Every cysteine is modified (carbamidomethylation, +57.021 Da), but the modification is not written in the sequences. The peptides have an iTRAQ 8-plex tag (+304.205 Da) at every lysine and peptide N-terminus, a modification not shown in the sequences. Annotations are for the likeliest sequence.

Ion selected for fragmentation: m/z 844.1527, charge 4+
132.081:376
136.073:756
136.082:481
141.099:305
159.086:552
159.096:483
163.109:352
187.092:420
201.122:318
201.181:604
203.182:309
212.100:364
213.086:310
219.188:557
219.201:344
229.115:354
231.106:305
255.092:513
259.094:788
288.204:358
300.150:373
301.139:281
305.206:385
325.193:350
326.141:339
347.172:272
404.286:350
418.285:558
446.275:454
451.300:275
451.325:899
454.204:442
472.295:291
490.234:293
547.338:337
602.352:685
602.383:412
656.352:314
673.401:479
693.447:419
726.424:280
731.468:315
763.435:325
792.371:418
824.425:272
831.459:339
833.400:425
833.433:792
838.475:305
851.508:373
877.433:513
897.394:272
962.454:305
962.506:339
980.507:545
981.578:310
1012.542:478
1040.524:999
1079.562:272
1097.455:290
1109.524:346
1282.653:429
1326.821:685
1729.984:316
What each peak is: 446.275 is y(4), 547.338 is b(2), 673.401 is y(7), 833.433 is y(8), 1040.524 is b(7), 1282.653 is b(9)
Proposed sequence: IESEGGYIETWNPNNQEFQCAGVALSR
Estimated probability: 0.90
Chemical formula: C139[13C]7H221N40[15N]O49S
Matched intensity: 13%
Bonds covered: 6 of 26
Precursor neutral mass: 3372.582 Da

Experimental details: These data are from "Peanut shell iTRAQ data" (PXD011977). This one is from Arachis hypogaea. Conditions of this sample: run type: fraction series; material: shell; extract: high-pH reversed-phase peptide fraction; itraq channels: mixed treatment conditions. Protease for the digest: trypsin. MS used: TripleTOF 5600.